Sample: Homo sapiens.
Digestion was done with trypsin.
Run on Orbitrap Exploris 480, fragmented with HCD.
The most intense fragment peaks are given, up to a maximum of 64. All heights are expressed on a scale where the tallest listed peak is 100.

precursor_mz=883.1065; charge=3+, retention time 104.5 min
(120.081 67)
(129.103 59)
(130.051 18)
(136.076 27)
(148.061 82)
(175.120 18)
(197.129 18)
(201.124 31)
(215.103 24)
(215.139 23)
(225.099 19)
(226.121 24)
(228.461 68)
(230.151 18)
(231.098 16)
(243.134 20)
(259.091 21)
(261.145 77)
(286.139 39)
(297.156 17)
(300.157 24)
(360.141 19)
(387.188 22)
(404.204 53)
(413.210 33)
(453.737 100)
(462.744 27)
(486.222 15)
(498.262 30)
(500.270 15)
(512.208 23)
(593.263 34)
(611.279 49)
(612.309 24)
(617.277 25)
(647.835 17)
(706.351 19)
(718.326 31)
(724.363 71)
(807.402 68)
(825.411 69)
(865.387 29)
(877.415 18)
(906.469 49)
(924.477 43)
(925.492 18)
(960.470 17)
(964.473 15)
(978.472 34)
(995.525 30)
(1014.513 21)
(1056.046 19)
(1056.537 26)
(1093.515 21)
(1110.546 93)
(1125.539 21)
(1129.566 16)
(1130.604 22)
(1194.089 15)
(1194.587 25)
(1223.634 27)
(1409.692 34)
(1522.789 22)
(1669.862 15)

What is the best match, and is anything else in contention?
HSEASVLTVADLADLFTKETEELE
Reliability: near certain
Runners-up: none in contention

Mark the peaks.
120.08 -> immonium F; 130.05 -> y1-H2O+; 148.06 -> y1+; 197.13 -> LT-H2O internal; 201.12 -> TV internal; 215.14 -> LT internal; 225.10 -> b2+; 230.15 -> TK internal; 231.10 -> ET internal; 243.13 -> y2-H2O+; 259.09 -> EE internal; 261.15 -> y2+; 286.14 -> VAD internal; 300.16 -> ADL internal; 360.14 -> ETE internal; 387.19 -> EASV internal; 404.20 -> b8-H2O++; 413.21 -> b8++; 453.74 -> b9-H2O++; 462.74 -> b9++; 498.26 -> b10++; 512.21 -> b5+; 593.26 -> b6-H2O+; 611.28 -> b6+; 647.84 -> b13++; 706.35 -> b7-H2O+; 724.36 -> b7+; 807.40 -> b8-H2O+; 825.41 -> b8+; 877.42 -> y7+; 906.47 -> b9-H2O+; 924.48 -> b9+; 978.47 -> y8+; 995.53 -> b10+; 1014.51 -> b19++; 1056.05 -> b20-H2O++; 1056.54 -> b20-NH3++; 1110.55 -> b11+; 1125.54 -> y9+; 1129.57 -> b21++; 1194.09 -> b22++; 1194.59 -> b22++ iso1; 1223.63 -> b12+; 1409.69 -> b14+; 1522.79 -> b15+; 1669.86 -> b16+

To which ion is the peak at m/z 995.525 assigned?
It is b10+ at m/z 995.525: the first 10 residues (HSEASVLTVA), charge 1+.